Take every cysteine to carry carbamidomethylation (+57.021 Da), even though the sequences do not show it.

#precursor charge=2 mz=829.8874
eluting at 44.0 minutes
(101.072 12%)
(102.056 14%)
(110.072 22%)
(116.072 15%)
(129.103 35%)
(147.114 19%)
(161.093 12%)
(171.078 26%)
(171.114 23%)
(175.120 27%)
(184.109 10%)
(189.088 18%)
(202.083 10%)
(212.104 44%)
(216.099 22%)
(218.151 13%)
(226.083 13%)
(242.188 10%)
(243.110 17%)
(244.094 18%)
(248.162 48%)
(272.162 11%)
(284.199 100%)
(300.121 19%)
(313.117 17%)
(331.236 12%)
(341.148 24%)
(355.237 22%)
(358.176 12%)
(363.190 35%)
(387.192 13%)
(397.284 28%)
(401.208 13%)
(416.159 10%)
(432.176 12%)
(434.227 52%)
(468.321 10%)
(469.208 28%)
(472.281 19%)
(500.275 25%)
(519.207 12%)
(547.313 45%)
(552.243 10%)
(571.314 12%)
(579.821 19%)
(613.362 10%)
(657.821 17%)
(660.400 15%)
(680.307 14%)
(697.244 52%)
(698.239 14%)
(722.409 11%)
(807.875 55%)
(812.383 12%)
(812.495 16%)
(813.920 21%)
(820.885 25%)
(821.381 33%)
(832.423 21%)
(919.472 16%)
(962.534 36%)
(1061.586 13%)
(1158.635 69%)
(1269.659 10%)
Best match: TNESAGDGTTSATVLGR plus a sodium ion in place of a proton (+21.982 Da), site not determined
Assignment confidence: 25%
Other possibilities: none found
Precursor neutral mass: 1657.760 Da
Peak identities:
102.056	imm. E
175.120	y1
216.099	b2
432.176	b4
657.821	y14^2+
697.244	b7
820.885	parent-H2O^2+
821.381	parent-NH3^2+
962.534	y10

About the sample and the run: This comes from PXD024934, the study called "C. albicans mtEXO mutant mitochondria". The sample material stems from Candida albicans. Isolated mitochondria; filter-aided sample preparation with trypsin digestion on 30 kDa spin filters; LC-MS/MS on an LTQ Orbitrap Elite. Sample details: material: isolated mitochondria; extract: FASP trypsin digest. Proteins were proteolysed with trypsin. Mass spectrometer: LTQ Orbitrap Elite. Fragmentation method: HCD.